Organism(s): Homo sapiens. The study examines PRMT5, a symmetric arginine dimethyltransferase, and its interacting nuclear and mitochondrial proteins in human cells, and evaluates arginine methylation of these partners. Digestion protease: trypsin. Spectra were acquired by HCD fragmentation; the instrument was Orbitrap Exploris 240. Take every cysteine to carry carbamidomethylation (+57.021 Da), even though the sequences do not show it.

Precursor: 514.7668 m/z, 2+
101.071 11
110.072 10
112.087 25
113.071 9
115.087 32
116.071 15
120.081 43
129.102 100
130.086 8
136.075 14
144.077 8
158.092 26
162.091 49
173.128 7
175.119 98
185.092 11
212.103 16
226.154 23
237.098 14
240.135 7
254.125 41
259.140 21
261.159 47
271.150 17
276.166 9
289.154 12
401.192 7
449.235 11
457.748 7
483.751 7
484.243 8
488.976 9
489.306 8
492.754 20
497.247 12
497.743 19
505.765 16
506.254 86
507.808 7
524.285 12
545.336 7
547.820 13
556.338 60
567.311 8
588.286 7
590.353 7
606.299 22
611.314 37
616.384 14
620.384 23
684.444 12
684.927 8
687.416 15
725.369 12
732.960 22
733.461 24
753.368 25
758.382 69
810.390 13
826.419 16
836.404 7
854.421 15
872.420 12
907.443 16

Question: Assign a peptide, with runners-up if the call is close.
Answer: {"NRFSTFTR": "99%"}

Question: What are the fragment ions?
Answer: [(112.087, "Imm-R-NH3"), (120.081, "Imm-F"), (158.092, "y1-NH3"), (175.119, "y1"), (254.125, "b2-NH3"), (259.140, "y2-NH3"), (271.150, "b2"), (276.166, "y2"), (401.192, "b3-NH3"), (449.235, "y7-NH3²⁺"), (457.748, "y7²⁺"), (505.765, "precursor-H2O²⁺"), (506.254, "precursor-NH3²⁺"), (524.285, "y4"), (588.286, "b5-H2O"), (606.299, "b5"), (611.314, "y5"), (725.369, "a6"), (753.368, "b6"), (758.382, "y6"), (826.419, "a7"), (836.404, "b7-H2O"), (854.421, "b7")]

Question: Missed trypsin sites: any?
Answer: Uncut after R2; total 1.

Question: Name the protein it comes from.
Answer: Alpha-globin transcription factor CP2 (TFCP2, Q12800), residues 340 to 347.

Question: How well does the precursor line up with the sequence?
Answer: theoretical_mz=514.7672; error=-0.9 ppm.

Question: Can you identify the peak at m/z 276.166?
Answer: The signal at m/z 276.166 corresponds to y2, namely the last 2 residues (TR), charge 1+.